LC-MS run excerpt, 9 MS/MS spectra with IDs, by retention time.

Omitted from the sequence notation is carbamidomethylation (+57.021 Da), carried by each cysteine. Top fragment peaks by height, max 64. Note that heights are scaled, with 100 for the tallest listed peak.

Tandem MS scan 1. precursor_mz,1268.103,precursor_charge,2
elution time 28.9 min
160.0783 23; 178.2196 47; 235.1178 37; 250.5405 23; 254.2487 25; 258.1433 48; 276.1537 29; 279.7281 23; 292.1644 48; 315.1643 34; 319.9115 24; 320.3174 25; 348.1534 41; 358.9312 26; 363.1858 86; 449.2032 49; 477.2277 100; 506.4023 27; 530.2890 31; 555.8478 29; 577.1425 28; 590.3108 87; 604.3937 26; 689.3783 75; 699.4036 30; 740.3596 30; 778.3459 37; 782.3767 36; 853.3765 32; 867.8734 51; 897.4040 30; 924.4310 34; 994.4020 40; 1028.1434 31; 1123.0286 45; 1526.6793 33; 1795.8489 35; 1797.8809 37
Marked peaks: y2 = 276.1537; y3 = 363.1858; y4 = 477.2277; y5 = 590.3108; y6 = 689.3783; y16 = 1795.8489; b2 = 292.1644; b6 = 740.3596; y2-H2O = 258.1433; internal INS = 315.1643; internal PSY = 348.1534; internal PSYT = 449.2032
Likeliest peptide: YKPSYTPHVDCGDNVIVINSEK, probable

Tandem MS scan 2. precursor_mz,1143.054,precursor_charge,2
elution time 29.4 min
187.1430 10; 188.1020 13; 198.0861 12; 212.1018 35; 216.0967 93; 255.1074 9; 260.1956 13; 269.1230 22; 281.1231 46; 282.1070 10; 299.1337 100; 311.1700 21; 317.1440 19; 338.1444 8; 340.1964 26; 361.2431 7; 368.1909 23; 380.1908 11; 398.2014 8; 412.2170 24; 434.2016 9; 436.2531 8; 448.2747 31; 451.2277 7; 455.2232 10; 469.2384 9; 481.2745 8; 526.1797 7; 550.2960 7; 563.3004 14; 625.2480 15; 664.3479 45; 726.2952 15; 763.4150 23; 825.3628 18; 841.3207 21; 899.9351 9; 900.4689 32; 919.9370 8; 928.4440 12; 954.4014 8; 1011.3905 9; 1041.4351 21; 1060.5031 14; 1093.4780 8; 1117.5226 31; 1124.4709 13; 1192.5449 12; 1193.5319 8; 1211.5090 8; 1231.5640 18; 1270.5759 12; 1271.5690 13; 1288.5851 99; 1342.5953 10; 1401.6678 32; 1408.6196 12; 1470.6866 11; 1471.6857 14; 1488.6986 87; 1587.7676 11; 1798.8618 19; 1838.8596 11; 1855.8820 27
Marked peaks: y2 = 260.1956; y3 = 361.2431; y4 = 448.2747; y5 = 563.3004; y6 = 664.3479; y7 = 763.4150; y8 = 900.4689; y9 = 1060.5031; y10 = 1117.5226; y11 = 1231.5640; y12 = 1288.5851; y13 = 1401.6678; y14 = 1488.6986; y15 = 1587.7676; y17 = 1798.8618; y17(2+) = 899.9351; y18 = 1855.8820; y18(2+) = 928.4440; b2 = 216.0967; b3 = 317.1440; y12-H2O = 1270.5759; y12-NH3 = 1271.5690; y14-H2O = 1470.6866; y14-NH3 = 1471.6857; y18-NH3 = 1838.8596; y18-NH3(2+) = 919.9370; b2-H2O = 198.0861; b3-H2O = 299.1337; b4-H2O = 412.2170; b5-H2O = 469.2384; a2 = 188.1020; internal PN = 212.1018; internal GPN = 269.1230; internal PNV = 311.1700; internal GPNV = 368.1909; internal PNVS = 398.2014
Likeliest peptide: NTTIGPNVSIGNGCHVTDSTIK, secure

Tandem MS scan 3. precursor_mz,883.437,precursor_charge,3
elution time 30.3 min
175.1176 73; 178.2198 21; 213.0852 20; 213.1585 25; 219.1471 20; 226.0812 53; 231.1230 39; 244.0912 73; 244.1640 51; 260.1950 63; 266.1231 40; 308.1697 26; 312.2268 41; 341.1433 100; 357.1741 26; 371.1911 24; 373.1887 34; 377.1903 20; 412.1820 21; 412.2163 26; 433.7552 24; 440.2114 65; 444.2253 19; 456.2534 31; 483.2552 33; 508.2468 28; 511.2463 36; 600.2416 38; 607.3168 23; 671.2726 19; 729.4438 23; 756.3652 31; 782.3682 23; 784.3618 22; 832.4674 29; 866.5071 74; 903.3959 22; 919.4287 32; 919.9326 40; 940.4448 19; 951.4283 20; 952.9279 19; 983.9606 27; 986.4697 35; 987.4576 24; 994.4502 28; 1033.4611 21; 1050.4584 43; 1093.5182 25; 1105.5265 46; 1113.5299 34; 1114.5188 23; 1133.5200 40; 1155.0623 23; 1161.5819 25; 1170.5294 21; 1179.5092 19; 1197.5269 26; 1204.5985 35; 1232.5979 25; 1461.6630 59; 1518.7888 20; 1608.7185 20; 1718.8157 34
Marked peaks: y2 = 260.1950; y6 = 729.4438; y7 = 866.5071; y7(2+) = 433.7552; b2 = 244.0912; b3 = 357.1741; b8 = 903.3959; b9 = 1050.4584; b10 = 1197.5269; b2-H2O = 226.0812; b5-CH4SO = 511.2463; b7-CH4SO = 782.3682; b10-H2O = 1179.5092; b11-CH4SO = 1232.5979; b13-CH4SO = 1461.6630; b16-H2O(2+) = 951.4283; internal QLE = 371.1911; internal HQLE = 508.2468
Likeliest peptide: ENLAM(ox)RDGFFVNDEKHQLEVIK, probable

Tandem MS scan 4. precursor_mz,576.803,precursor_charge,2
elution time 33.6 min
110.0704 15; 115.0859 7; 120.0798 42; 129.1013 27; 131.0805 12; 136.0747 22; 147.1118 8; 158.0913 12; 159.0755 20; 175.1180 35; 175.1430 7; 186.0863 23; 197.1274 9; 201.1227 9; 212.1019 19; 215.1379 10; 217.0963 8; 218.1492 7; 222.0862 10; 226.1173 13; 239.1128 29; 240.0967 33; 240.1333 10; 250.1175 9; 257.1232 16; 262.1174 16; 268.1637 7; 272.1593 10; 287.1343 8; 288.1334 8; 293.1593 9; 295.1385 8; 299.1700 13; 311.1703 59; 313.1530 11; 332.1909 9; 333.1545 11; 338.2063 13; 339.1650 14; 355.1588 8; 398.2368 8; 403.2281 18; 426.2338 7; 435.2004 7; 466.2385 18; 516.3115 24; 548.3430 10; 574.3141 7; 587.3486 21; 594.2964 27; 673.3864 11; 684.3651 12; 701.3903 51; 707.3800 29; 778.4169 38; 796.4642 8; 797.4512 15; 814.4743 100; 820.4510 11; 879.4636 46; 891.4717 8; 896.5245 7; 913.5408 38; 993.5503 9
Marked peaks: y1 = 147.1118; y2 = 218.1492; y3 = 332.1909; y5 = 574.3141; y6 = 673.3864; y7 = 820.4510; b2 = 262.1174; b3 = 333.1545; y1-H2O = 129.1013; y2-NH3 = 201.1227; immonium F = 120.0798
Likeliest peptide: FNAFVEINAK, probable

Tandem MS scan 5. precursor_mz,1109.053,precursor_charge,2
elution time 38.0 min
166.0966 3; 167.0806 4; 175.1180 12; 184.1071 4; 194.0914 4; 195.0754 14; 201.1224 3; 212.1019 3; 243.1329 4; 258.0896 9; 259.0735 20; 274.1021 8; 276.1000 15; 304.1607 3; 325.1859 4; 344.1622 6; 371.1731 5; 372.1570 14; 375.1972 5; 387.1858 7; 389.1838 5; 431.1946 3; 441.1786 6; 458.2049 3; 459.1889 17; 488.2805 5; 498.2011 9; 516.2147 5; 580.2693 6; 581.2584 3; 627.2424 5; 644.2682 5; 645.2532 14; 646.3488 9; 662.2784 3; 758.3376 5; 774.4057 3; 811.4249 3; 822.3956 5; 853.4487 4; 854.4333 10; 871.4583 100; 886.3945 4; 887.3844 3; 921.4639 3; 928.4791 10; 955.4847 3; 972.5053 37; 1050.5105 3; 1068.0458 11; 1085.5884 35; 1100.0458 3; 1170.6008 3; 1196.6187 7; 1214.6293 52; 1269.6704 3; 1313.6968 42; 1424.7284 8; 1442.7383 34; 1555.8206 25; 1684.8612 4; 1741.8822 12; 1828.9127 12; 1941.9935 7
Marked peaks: y1 = 175.1180; y2 = 304.1607; y3 = 375.1972; y4 = 488.2805; y6 = 646.3488; y7 = 774.4057; y8 = 871.4583; y9 = 972.5053; y10 = 1085.5884; y11 = 1214.6293; y12 = 1313.6968; y13 = 1442.7383; y14 = 1555.8206; y15 = 1684.8612; y16 = 1741.8822; y17 = 1828.9127; y18 = 1941.9935; b2 = 276.1000; b3 = 389.1838; b6 = 662.2784; y8-H2O = 853.4487; y8-NH3 = 854.4333; y9-NH3 = 955.4847; y11-H2O = 1196.6187; y13-H2O = 1424.7284; b2-CH4SO = 212.1019; b2-H2O = 258.0896; b2-NH3 = 259.0735; b3-CH4SO = 325.1859; b3-H2O = 371.1731; b3-NH3 = 372.1570; b4-H2O = 458.2049; b4-NH3 = 459.1889; b5-NH3 = 516.2147; b6-H2O = 644.2682; b6-NH3 = 645.2532; b7-NH3 = 758.3376; b8-H2O = 886.3945; b8-NH3 = 887.3844; precursor-H2O(2+) = 1100.0458; internal LS = 201.1224; internal EL = 243.1329; internal SGE = 274.1021; internal LSGE = 387.1858
Likeliest peptide: QM(ox)LSGELEVELTPQGTLAER, secure

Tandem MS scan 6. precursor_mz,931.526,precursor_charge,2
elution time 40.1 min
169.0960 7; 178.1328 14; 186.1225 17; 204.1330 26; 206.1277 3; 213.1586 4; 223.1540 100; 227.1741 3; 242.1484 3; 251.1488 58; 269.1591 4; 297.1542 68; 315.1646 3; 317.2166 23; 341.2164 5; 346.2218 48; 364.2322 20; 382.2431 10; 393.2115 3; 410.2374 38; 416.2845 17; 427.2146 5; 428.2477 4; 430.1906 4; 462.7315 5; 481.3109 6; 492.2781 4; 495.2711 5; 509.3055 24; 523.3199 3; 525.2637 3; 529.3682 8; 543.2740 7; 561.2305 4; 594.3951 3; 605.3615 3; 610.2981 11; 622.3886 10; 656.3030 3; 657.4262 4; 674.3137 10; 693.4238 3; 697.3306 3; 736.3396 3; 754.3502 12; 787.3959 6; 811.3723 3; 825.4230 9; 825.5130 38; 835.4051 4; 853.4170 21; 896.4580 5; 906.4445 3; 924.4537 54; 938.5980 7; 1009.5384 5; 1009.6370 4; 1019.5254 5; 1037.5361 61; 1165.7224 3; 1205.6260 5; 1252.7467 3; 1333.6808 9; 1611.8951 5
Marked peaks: y2 = 204.1330; y3 = 317.2166; y4 = 416.2845; y5 = 529.3682; y6 = 657.4262; y8 = 825.5130; y9 = 938.5980; y10 = 1009.6370; y12 = 1165.7224; y13 = 1252.7467; y16 = 1611.8951; b2 = 251.1488; b3 = 364.2322; b4 = 495.2711; b5 = 610.2981; b6 = 697.3306; b7 = 754.3502; b8 = 853.4170; b9 = 924.4537; b9(2+) = 462.7315; b10 = 1037.5361; b12 = 1205.6260; b13 = 1333.6808; y2-H2O = 186.1225; b3-H2O = 346.2218; b7-H2O = 736.3396; b8-H2O = 835.4051; b9-H2O = 906.4445; b10-H2O = 1019.5254; a2 = 223.1540; a8 = 825.4230; a9 = 896.4580; a10 = 1009.5384; internal PA = 169.0960; internal IV = 213.1586; internal IL = 227.1741; internal QI = 242.1484; internal PAQ = 297.1542; internal SGVA = 315.1646; internal QIV = 341.2164; internal LPAQ = 410.2374; internal PAQIV = 509.3055; internal PAQIVL = 622.3886
Likeliest peptide: HILMDSGVALPAQIVLGK, secure

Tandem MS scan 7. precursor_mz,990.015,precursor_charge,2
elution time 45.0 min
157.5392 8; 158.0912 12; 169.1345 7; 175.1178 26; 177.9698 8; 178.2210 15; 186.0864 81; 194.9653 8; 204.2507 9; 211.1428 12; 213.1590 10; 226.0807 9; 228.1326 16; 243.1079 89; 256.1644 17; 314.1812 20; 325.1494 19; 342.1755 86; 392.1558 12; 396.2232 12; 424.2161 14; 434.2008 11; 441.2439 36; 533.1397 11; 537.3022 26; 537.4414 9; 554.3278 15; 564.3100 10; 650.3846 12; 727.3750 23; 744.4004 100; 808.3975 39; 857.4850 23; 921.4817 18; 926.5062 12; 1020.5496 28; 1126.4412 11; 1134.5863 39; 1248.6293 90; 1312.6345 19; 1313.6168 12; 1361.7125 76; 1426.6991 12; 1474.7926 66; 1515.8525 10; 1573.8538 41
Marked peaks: y1 = 175.1178; y4 = 564.3100; y6 = 808.3975; y7 = 921.4817; y10 = 1312.6345; b2 = 186.0864; b3 = 243.1079; b4 = 342.1755; b5 = 441.2439; b6 = 554.3278; y3-NH3 = 434.2008; y6-CH4SO = 744.4004; y7-CH4SO = 857.4850; y8-CH4SO = 1020.5496; y9-CH4SO = 1134.5863; y10-CH4SO = 1248.6293; y11-CH4SO = 1361.7125; y12-CH4SO = 1474.7926; b3-NH3 = 226.0807; b4-NH3 = 325.1494; b5-NH3 = 424.2161; b6-NH3 = 537.3022; b7-NH3 = 650.3846; a2 = 158.0912; a4 = 314.1812; internal IP = 211.1428; internal VI = 213.1590; internal IN = 228.1326; internal GVV = 256.1644; internal NNY = 392.1558
Likeliest peptide: NAGVVIINNYIPM(ox)LFER, secure

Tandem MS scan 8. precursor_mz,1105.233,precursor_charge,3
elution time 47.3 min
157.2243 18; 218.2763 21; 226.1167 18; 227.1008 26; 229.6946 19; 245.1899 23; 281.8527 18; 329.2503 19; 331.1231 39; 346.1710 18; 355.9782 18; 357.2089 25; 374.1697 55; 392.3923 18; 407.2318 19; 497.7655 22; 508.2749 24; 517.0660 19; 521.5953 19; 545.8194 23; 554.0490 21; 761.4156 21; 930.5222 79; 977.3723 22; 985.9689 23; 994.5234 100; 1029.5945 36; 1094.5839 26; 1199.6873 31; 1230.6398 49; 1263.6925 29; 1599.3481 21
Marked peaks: y3 = 407.2318; y4 = 508.2749; y8 = 994.5234; y8(2+) = 497.7655; y11 = 1263.6925; b3 = 357.2089; b6 = 761.4156; b10 = 1230.6398; y8-CH4SO = 930.5222; y9-CH4SO = 1029.5945; b2-H2O = 226.1167; b2-NH3 = 227.1008; internal TDN = 331.1231; internal PEF = 374.1697
Likeliest peptide: DKIQLYQNQVYVTDNVEGIVPEFLTM(ox)LK, probable

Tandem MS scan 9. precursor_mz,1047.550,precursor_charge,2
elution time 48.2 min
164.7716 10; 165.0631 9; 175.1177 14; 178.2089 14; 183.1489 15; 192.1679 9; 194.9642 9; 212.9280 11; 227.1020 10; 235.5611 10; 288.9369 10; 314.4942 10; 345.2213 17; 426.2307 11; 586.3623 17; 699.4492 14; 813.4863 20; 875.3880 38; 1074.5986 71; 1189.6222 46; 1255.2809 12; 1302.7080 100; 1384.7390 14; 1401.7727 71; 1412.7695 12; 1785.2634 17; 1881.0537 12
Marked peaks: y1 = 175.1177; y3 = 345.2213; y6 = 586.3623; y7 = 699.4492; y8 = 813.4863; y10 = 1074.5986; y11 = 1189.6222; y12 = 1302.7080; y13 = 1401.7727; y13-NH3 = 1384.7390
Likeliest peptide: ASYSGNIVLDNFNIGALLGR, probable

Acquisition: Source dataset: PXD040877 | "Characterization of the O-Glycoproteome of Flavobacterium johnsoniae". The sample is from Flavobacterium johnsoniae UW101. Recorded for this sample: strain: UW101; material: soluble fraction; extract: SDS-PAGE gel bands, trypsin digest. Digestion of the proteins employed trypsin. Measured on Orbitrap Fusion Lumos.